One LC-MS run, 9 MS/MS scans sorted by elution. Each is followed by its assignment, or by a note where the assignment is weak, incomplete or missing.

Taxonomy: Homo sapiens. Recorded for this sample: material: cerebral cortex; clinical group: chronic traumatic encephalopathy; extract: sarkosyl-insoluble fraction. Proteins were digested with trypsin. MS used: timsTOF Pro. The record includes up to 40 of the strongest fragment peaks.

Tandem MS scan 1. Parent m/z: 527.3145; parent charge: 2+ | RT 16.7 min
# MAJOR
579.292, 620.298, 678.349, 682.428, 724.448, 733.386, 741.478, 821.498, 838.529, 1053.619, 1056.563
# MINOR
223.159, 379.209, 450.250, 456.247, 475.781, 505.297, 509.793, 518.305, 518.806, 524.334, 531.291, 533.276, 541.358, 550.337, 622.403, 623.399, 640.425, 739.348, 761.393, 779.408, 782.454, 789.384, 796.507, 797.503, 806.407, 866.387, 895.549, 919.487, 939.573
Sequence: NTPTVLRPR [99%]
Bonds covered: 6 of 8 | Species: Homo sapiens
Fragment ions: 1053.619 -> precursor, 838.529 -> y7, 821.498 -> y7-NH3, 724.448 -> y6-NH3, 741.478 -> y6, 518.806 -> precursor-NH3²⁺, 524.334 -> y4-NH3, 939.573 -> y8, 623.399 -> y5-NH3, 640.425 -> y5, 541.358 -> y4, 782.454 -> b7, 518.305 -> precursor-H2O²⁺

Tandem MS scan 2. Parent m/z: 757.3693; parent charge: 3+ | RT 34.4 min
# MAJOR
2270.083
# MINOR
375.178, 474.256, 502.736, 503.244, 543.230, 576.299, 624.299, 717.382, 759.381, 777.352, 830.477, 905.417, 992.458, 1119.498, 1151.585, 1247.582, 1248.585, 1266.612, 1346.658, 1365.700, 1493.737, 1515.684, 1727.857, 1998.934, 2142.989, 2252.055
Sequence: RDPC[+71.0371]PHQVDC[+71.0371]FLSRPTEK [99%]
Bonds covered: 9 of 17 | Species: Homo sapiens
Fragment ions: 2270.083 -> precursor, 905.417 -> b7, 1248.585 -> y10-H2O, 1119.498 -> b9, 777.352 -> b6, 1151.585 -> y9, 1998.934 -> y16, 543.230 -> b4, 1727.857 -> y14, 576.299 -> y9²⁺, 474.256 -> y4, 1493.737 -> y12, 830.477 -> y7, 502.736 -> b8²⁺, 1365.700 -> y11, 717.382 -> y6, 1266.612 -> y10

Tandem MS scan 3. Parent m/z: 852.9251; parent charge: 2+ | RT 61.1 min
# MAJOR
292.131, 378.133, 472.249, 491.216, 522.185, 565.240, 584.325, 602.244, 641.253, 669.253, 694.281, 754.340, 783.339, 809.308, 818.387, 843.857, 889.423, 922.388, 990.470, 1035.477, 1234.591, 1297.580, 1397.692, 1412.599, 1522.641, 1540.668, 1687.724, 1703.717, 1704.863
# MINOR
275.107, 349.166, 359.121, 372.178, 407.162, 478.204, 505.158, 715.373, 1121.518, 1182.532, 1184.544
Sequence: IEEVLMTAQAVEEDK [90%]
Bonds covered: 6 of 14 | Species: Homo sapiens
Fragment ions: 1234.591 -> y11, 990.470 -> y9, 584.325 -> b5, 889.423 -> y8, 818.387 -> y7, 1121.518 -> y10, 372.178 -> b3, 715.373 -> b6

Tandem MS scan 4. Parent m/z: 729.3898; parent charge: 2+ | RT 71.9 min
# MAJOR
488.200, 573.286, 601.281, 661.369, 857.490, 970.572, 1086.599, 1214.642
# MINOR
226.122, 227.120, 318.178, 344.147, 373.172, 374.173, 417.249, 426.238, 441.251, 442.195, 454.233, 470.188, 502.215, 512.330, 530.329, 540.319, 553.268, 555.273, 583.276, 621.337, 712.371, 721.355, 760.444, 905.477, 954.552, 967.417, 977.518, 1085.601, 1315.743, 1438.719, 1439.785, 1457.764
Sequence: GSVEDIPVMLVGNK [99%]
Bonds covered: 9 of 13 | Species: Homo sapiens
Fragment ions: 857.490 -> y8, 488.200 -> b5, 970.572 -> y9, 1214.642 -> y11, 601.281 -> b6, 573.286 -> a6, 661.369 -> y6, 1085.601 -> y10, 583.276 -> b6-H2O, 417.249 -> y4, 540.319 -> internal PVMLV, 441.251 -> internal IPVM, 344.147 -> internal VED, 318.178 -> y3, 760.444 -> y7, 470.188 -> b5-H2O, 1457.764 -> precursor, 530.329 -> y5, 373.172 -> b4

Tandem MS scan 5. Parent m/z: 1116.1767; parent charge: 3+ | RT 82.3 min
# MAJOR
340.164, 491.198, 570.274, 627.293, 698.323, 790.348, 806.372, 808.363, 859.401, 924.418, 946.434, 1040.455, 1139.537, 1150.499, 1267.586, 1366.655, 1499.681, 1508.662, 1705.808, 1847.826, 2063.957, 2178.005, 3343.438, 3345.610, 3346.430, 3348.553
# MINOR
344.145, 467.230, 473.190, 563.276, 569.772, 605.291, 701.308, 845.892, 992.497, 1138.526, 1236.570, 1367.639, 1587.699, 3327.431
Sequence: LYQSAGGMPGGMPGGFPGGGAPPSGGASSGPTIEEVD [60%]
Fragment ions: 808.363 -> b8, 1150.499 -> b12, 1499.681 -> y16, 1508.662 -> b16, 491.198 -> y4, 859.401 -> y8, 1847.826 -> b21, 946.434 -> y9, 790.348 -> b8-H2O, 570.274 -> internal PTIEE, 344.145 -> y3-H2O, 1587.699 -> b17-H2O, 563.276 -> b5, 473.190 -> y4-H2O

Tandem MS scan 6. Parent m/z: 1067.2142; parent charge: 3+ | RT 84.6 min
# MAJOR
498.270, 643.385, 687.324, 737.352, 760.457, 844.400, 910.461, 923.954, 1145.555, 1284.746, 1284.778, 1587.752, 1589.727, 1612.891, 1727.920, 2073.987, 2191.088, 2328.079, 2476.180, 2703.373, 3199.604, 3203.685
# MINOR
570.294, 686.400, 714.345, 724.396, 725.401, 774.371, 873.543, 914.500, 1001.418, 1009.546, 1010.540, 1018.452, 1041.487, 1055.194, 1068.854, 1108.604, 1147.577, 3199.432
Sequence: ANQAIQM[+15.9949]AC[+71.0371]QNLVDPGSSPSQVLSAATIVAK [90%]
Bonds covered: 9 of 30 | Species: Homo sapiens
Fragment ions: 1612.891 -> y17, 3199.604 -> precursor, 1727.920 -> y18, 498.270 -> b5, 1284.746 -> y13, 1587.752 -> b14, 844.400 -> b8, 760.457 -> y8, 1018.452 -> b9, 686.400 -> y14²⁺, 1001.418 -> b9-NH3, 873.543 -> y9

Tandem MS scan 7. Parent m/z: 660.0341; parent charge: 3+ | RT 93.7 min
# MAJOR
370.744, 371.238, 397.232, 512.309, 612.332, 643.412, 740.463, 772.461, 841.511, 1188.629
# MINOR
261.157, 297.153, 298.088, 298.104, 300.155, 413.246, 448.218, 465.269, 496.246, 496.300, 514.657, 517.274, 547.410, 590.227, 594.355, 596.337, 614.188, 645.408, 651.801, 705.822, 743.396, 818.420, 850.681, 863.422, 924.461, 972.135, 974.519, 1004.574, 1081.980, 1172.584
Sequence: VILGEIFSDYTPAQVVVK [90%]
Bonds covered: 6 of 17 | Species: Homo sapiens
Fragment ions: 740.463 -> y7, 841.511 -> y8, 512.309 -> b5, 1188.629 -> y11-H2O, 643.412 -> y6, 772.461 -> b7, 1004.574 -> y9, 818.420 -> y15-NH3²⁺, 300.155 -> internal LGE, 297.153 -> internal PAQ, 974.519 -> b9

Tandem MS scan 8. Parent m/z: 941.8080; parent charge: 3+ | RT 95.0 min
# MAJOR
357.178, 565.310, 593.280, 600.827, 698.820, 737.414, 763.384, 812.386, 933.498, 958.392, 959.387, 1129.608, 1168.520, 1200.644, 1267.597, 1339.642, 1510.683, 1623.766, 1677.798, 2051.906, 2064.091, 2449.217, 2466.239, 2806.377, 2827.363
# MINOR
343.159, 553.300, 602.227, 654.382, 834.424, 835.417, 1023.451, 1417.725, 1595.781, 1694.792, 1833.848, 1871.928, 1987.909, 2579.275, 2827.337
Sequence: NLEPC[+71.0371]DNTPIIDNIAPVVAGISTEEK [90%]
Bonds covered: 10 of 25 | Species: Homo sapiens
Fragment ions: 1129.608 -> y11, 1200.644 -> y12, 357.178 -> b3, 763.384 -> y7, 933.498 -> y9, 565.310 -> y11²⁺, 1510.683 -> b13, 600.827 -> y12²⁺, 1677.798 -> b15-NH3, 1168.520 -> b10, 958.392 -> b8, 593.280 -> y5, 2064.091 -> y20-NH3, 2449.217 -> y23-H2O, 1623.766 -> b14, 553.300 -> internal PIIDN, 2579.275 -> y24-NH3, 834.424 -> y8, 1595.781 -> a14, 602.227 -> internal PC[+71.0371]DNT, 343.159 -> internal IDN, 1694.792 -> b15

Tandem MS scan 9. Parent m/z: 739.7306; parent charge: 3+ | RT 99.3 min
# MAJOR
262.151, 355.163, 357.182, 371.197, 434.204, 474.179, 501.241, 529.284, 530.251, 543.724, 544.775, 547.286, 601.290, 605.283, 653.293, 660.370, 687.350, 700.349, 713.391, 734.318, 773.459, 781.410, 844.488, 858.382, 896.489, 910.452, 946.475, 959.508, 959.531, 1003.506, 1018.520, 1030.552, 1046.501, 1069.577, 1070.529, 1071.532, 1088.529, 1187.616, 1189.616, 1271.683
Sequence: VLSTSTDLEAAVADALLLGDSR [90%]
Bonds covered: 10 of 21
Fragment ions: 547.286 -> y5, 660.370 -> y6, 1030.552 -> y10, 959.508 -> y9, 1187.616 -> b12, 1088.529 -> b11, 773.459 -> y7, 844.488 -> y8, 946.475 -> b9, 434.204 -> y4, 262.151 -> y2, 530.251 -> y5-NH3, 1071.532 -> b11-H2O iso1, 1271.683 -> y13, 1070.529 -> b11-H2O